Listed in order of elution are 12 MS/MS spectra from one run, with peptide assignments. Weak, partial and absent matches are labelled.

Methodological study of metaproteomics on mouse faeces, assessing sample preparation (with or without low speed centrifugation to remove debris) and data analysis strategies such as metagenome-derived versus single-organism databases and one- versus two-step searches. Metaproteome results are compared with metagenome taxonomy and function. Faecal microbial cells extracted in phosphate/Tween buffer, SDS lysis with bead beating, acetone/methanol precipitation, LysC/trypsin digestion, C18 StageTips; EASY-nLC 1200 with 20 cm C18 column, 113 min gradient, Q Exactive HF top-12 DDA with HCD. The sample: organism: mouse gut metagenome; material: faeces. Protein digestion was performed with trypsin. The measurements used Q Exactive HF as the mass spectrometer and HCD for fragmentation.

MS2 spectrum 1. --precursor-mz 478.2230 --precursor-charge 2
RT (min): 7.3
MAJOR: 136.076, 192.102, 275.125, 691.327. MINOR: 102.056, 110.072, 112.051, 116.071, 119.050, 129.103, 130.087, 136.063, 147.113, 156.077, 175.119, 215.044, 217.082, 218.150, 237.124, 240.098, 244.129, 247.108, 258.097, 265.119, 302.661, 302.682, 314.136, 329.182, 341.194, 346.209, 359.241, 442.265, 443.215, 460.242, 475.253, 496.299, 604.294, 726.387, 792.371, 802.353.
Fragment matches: 147.11 -> y1+; 218.15 -> y2+; 346.21 -> y3+; 475.25 -> y4+; 604.29 -> y5+; 691.33 -> y6+; 792.37 -> y7+; 265.12 -> b2+; 129.10 -> y1-H2O+; 130.09 -> y1-NH3+; 329.18 -> y3-NH3+; 247.11 -> b2-H2O+; 237.12 -> a2+; 217.08 -> internal SE; 102.06 -> imm(E); 136.08 -> imm(Y)
First choice: YTSEEQAK 99%
Residues whose order the peaks leave open: none

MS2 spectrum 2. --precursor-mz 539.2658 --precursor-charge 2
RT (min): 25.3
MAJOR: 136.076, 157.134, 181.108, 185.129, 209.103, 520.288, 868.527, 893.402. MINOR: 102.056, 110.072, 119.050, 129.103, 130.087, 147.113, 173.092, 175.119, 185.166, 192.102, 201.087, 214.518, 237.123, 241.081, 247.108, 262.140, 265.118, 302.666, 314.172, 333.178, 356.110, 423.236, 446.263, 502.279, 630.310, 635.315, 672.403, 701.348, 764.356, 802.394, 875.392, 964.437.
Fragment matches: 175.12 -> y1+; 423.24 -> y3+; 520.29 -> y4+; 635.32 -> y5+; 764.36 -> y6+; 893.40 -> y7+; 964.44 -> y8+; 185.13 -> b2+; 314.17 -> b3+; 502.28 -> y4-H2O+; 875.39 -> y7-H2O+; 157.13 -> a2+; 173.09 -> internal AE-CO; 201.09 -> internal AE; 102.06 -> imm(E)
First choice: LAEEDPTFR 98%
Residues whose order the peaks leave open: T7-F8

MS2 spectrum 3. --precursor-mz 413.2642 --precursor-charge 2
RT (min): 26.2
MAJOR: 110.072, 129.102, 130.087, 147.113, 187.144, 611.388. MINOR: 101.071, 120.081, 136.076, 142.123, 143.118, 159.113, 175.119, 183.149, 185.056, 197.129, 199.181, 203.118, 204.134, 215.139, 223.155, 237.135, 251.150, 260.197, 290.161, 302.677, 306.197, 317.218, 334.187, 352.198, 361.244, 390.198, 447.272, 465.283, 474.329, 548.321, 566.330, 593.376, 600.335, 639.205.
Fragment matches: 147.11 -> y1+; 260.20 -> y2+; 361.24 -> y3+; 474.33 -> y4+; 611.39 -> y5+; 306.20 -> y5++; 215.14 -> b2+; 352.20 -> b3+; 465.28 -> b4+; 566.33 -> b5+; 129.10 -> y1-H2O+; 130.09 -> y1-NH3+; 593.38 -> y5-H2O+; 197.13 -> b2-H2O+; 334.19 -> b3-H2O+; 447.27 -> b4-H2O+; 548.32 -> b5-H2O+; 187.14 -> a2+; 223.16 -> internal IH-CO; 251.15 -> internal IH; 110.07 -> imm(H)
First choice: TIHITLK 80%

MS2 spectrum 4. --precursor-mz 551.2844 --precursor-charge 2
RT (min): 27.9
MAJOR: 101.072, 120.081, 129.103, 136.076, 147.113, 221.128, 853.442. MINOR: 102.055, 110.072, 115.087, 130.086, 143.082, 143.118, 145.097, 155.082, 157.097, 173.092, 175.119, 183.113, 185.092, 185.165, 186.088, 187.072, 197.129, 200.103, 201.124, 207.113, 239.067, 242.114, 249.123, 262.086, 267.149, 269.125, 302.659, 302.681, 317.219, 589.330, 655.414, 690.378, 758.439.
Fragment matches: 147.11 -> y1+; 317.22 -> y3+; 589.33 -> y6+; 690.38 -> y7+; 853.44 -> y8+; 249.12 -> b2+; 129.10 -> y1-H2O+; 130.09 -> y1-NH3+; 221.13 -> a2+; 186.09 -> internal NA; 120.08 -> imm(F); 136.08 -> imm(Y)
First choice: TFYTSNAGLK 90%
Residues whose order the peaks leave open: T1-F2, S5-A7, G8-L9

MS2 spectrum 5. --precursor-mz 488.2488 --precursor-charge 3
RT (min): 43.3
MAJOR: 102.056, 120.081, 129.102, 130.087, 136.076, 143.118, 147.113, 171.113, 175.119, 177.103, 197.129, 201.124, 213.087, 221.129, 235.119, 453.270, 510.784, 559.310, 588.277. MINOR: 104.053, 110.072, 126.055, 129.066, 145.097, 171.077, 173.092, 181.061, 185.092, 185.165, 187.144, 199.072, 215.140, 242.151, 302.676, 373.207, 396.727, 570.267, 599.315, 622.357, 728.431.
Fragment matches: 175.12 -> y1+; 396.73 -> y6++; 453.27 -> y7++; 510.78 -> y8++; 559.31 -> y9++; 373.21 -> y9+++; 199.07 -> b2-H2O+; 102.06 -> a1+; 136.08 -> imm(Y)
First choice: ESEPDIYNAIRR 90%
Residues whose order the peaks leave open: E1-E3, Y7-R11

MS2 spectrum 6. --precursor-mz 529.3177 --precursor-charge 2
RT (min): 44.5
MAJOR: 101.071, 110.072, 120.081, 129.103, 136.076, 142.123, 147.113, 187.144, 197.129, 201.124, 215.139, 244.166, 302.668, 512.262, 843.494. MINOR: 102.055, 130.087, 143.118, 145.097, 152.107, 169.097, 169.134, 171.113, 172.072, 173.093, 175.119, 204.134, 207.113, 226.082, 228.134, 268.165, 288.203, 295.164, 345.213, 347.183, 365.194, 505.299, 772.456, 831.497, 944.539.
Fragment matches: 147.11 -> y1+; 244.17 -> y2+; 345.21 -> y3+; 772.46 -> y7+; 843.49 -> y8+; 944.54 -> y9+; 215.14 -> b2+; 129.10 -> y1-H2O+; 130.09 -> y1-NH3+; 197.13 -> b2-H2O+; 268.17 -> b3-H2O+; 187.14 -> a2+
First choice: LTASINLTPK 95%
Residues whose order the peaks leave open: S4-L7

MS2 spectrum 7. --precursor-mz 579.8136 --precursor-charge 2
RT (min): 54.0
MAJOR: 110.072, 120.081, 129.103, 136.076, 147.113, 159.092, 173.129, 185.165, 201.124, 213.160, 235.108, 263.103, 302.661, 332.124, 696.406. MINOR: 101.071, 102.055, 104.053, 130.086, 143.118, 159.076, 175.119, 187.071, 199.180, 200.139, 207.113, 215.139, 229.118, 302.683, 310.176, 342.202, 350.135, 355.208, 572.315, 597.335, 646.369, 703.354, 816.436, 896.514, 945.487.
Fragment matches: 147.11 -> y1+; 355.21 -> y3+; 597.34 -> y5+; 896.51 -> y8+; 263.10 -> b2+; 350.14 -> b3+; 129.10 -> y1-H2O+; 130.09 -> y1-NH3+; 200.14 -> y2-H2O+; 201.12 -> y2-NH3+; 332.12 -> b3-H2O+; 235.11 -> a2+; 102.06 -> imm(E); 110.07 -> imm(H); 120.08 -> imm(F)
First choice: DFSVIIEHAK 75%

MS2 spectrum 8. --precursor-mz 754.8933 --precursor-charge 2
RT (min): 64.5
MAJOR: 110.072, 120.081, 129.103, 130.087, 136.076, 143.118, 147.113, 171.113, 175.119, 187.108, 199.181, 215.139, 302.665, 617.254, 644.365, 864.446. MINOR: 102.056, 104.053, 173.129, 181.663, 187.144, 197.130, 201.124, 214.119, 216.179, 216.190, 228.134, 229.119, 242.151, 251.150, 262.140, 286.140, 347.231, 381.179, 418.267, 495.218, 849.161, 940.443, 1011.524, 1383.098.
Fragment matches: nothing assigned
First choice: no reliable match

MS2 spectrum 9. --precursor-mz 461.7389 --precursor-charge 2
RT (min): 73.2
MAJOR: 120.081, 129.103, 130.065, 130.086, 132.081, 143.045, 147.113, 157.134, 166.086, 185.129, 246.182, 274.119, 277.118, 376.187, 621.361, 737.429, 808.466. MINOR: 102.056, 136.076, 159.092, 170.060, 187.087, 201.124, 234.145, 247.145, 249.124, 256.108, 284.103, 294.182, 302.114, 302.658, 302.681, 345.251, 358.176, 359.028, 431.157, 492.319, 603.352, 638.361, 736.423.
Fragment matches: 147.11 -> y1+; 246.18 -> y2+; 345.25 -> y3+; 492.32 -> y4+; 621.36 -> y5+; 302.11 -> b2+; 431.16 -> b3+; 129.10 -> y1-H2O+; 130.09 -> y1-NH3+; 603.35 -> y5-H2O+; 284.10 -> b2-H2O+; 274.12 -> a2+; 247.15 -> internal FV; 249.12 -> internal EF-CO; 277.12 -> internal EF; 358.18 -> internal EFV-H2O; 376.19 -> internal EFV; 102.06 -> imm(E); 120.08 -> imm(F); 159.09 -> imm(W)
First choice: DWEFVVK 85%
Residues whose order the peaks leave open: D1-W2

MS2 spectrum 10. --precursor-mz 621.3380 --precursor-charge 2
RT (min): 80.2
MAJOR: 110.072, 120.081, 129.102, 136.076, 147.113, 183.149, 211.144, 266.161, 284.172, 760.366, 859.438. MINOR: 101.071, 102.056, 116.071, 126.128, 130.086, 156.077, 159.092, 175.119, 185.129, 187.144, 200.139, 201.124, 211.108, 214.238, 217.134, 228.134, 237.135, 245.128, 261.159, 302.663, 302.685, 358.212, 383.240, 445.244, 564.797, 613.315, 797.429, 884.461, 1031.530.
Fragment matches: nothing assigned
First choice: no peptide assigned

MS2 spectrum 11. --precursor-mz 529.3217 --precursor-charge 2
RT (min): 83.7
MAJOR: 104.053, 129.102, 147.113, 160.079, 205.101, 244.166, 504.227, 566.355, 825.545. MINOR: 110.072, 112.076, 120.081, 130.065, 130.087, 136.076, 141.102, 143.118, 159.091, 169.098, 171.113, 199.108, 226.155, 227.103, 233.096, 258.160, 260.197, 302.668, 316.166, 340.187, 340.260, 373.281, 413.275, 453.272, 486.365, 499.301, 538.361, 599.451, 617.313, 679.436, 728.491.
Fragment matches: 147.11 -> y1+; 260.20 -> y2+; 373.28 -> y3+; 486.37 -> y4+; 599.45 -> y5+; 728.49 -> y6+; 825.55 -> y7+; 413.28 -> y7++; 233.10 -> b2+; 129.10 -> y1-H2O+; 130.09 -> y1-NH3+; 205.10 -> a2+; 340.19 -> internal PEL; 340.26 -> internal LLL; 453.27 -> internal PELL; 566.36 -> internal PELLL; 679.44 -> internal PELLLI; 104.05 -> imm(M)
First choice: MTPELLLIK 99%
Residues whose order the peaks leave open: M1-T2

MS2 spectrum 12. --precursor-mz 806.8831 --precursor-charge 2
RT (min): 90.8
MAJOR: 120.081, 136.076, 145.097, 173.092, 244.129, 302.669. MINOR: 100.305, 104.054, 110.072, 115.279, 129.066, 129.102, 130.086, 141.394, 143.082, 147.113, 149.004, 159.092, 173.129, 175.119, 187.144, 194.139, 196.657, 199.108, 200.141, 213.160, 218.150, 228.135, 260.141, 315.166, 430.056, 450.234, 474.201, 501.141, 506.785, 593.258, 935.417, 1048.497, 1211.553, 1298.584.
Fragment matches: 147.11 -> y1+; 218.15 -> y2+; 593.26 -> y5+; 935.42 -> y8+; 1048.50 -> y9+; 1211.55 -> y10+; 173.09 -> b2+; 244.13 -> b3+; 129.10 -> y1-H2O+; 130.09 -> y1-NH3+; 200.14 -> y2-H2O+; 145.10 -> a2+; 143.08 -> internal AA; 228.14 -> internal IN; 474.20 -> internal NDIM; 104.05 -> imm(M); 136.08 -> imm(Y)
First choice: TAASAYINDIMDEAK 85%; alternatively TAAASYINDIMDEAK 10%
The peaks leave doubt about the order of one residue pair.
Residues whose order the peaks leave open: T1-A2, S4-A5, N8-I10, M11-E13